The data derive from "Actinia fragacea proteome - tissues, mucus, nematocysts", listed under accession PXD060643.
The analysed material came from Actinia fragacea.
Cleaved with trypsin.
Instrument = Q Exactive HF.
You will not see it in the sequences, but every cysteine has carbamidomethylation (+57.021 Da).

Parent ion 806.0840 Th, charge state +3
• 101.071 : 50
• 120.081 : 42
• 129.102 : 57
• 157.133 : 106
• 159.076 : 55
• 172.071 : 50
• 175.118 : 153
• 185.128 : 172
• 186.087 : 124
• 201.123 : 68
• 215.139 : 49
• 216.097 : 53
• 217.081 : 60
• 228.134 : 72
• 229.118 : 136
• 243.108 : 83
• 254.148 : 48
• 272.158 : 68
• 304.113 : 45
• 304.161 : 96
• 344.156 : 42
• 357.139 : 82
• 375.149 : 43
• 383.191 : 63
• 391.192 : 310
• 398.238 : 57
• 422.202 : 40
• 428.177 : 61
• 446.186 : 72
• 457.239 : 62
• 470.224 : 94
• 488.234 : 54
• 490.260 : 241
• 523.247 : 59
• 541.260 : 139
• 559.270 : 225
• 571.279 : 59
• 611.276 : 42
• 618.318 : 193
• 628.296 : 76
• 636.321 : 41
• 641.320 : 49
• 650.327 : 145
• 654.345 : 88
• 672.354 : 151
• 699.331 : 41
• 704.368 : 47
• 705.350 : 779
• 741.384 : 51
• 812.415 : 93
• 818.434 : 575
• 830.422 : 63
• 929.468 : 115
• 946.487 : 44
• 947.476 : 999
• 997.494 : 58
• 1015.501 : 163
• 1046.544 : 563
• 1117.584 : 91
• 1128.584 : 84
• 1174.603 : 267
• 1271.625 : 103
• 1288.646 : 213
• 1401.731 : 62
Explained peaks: 175.118 = y1 +R | 304.161 = y2 +Q(+0.98) | 391.192 = y3 +S | 490.260 = y4 +V | 618.318 = y5 +Q | 705.350 = y6 +S | 818.434 = y7 +L | 947.476 = y8 +E | 1046.544 = y9 +V | 1117.584 = y10 +A | 1174.603 = y11 +G | 1288.646 = y12 +N | 1401.731 = y13 +L | 185.128 = b2 +IA | 272.158 = b3 +S | 488.234 = b5 +ES | 559.270 = b6 +A | 672.354 = b7 +L | 830.422 = b9 +GT | 1015.501 = b11 +GQ | 1128.584 = b12 +L | 929.468 = y8-H2O | 1271.625 = y12-NH3 | 254.148 = b3-H2O | 383.191 = b4-H2O | 470.224 = b5-H2O | 541.260 = b6-H2O | 654.345 = b7-H2O | 812.415 = b9-H2O | 997.494 = b11-H2O | 157.133 = a2 | 159.076 = internal AS | 172.071 = internal NG | 186.087 = internal GQ | 201.123 = internal LS | 216.097 = internal SQ | 217.081 = internal SE | 228.134 = internal LN | 229.118 = internal VE | 243.108 = internal NGA | 304.113 = internal SES | 344.156 = internal GTGQ | 375.149 = internal ASES | 101.071 = immonium Q
Best match: IASESALGTGQLNGAVELSQVSQ(+0.98)R (99%)
PTMs: deamidation on Q23 | Chemical formula: C100H170N30O39 | Mass error: +2.5 ppm | Share of listed intensity explained: 86% | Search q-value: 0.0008 | From protein: Uncharacterized protein LOC116296689 (LOC116296689, A0A6P8I6F6) | Neutral mass: 2415.230 Da | Order taken from the database: I1-A2, E4-S5, G8-T9, G10-Q11